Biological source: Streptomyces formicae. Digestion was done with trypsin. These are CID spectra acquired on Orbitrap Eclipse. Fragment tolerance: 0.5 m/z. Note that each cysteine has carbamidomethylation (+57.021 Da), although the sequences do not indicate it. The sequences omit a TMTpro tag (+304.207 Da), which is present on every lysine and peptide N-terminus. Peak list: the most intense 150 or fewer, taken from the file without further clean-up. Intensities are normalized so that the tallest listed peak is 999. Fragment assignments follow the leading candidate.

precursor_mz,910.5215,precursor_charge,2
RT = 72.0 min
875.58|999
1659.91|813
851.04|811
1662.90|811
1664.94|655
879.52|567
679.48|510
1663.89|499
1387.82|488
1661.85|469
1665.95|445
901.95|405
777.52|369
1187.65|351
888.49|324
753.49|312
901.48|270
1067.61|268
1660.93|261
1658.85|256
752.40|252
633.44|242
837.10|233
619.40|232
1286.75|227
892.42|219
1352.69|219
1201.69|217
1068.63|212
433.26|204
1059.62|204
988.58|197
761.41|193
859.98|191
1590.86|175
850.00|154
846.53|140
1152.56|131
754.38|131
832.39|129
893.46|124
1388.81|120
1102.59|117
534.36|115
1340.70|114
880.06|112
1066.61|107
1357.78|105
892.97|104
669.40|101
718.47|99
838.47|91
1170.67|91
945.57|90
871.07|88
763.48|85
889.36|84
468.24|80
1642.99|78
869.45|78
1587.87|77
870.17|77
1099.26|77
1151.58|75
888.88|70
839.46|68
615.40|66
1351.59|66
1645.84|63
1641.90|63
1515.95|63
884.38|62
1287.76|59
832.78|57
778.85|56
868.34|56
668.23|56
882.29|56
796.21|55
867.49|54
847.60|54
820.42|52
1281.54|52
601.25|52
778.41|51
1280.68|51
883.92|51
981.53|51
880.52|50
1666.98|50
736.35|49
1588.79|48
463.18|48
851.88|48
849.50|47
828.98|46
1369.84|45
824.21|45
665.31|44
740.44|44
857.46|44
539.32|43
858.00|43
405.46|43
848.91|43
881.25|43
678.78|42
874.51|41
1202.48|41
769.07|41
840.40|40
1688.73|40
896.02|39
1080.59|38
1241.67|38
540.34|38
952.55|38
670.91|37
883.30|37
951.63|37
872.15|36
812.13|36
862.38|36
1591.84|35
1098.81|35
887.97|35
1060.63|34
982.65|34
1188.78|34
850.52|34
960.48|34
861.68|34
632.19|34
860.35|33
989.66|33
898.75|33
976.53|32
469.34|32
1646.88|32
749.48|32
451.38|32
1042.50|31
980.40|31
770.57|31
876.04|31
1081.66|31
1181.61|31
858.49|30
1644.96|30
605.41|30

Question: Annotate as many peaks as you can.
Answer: 619.40: y5 | 718.47: y6 +V | 832.39: y7 +N | 945.57: y8 +L | 1059.62: y9 +N | 1187.65: y10 +Q | 1286.75: y11 +V | 1387.82: y12 +T | 433.26: b1 +Q | 534.36: b2 +T | 633.44: b3 +V | 761.41: b4 +Q | 875.58: b5 +N | 988.58: b6 +L | 1102.59: b7 +N | 1201.69: b8 +V | 1357.78: b9 +R | 679.48: b9 2+ | 777.52: b11 2+ +PV | 851.04: b12 2+ +F | 1170.67: y10-NH3 | 1369.84: y12-H2O | 615.40: b3-H2O | 857.46: b5-H2O | 605.41: a3 | 901.95: precursor-H2O 2+ | 989.66: b6 M+1 | 1060.63: y9 M+1 | 1188.78: y10 M+1 | 1287.76: y11 M+1 | 1388.81: y12 M+1

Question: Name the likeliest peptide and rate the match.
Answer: {"QTVQNLNVRPVFT": 0.99}

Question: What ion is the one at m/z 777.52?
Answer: That peak, m/z 777.52, is b11 2+: the first 11 residues (QTVQNLNVRPV), charge 2+.

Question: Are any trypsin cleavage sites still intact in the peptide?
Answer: No site was missed.

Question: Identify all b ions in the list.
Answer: b1, b2, b3, b4, b5, b6, b7, b8, b9, b11 and b12.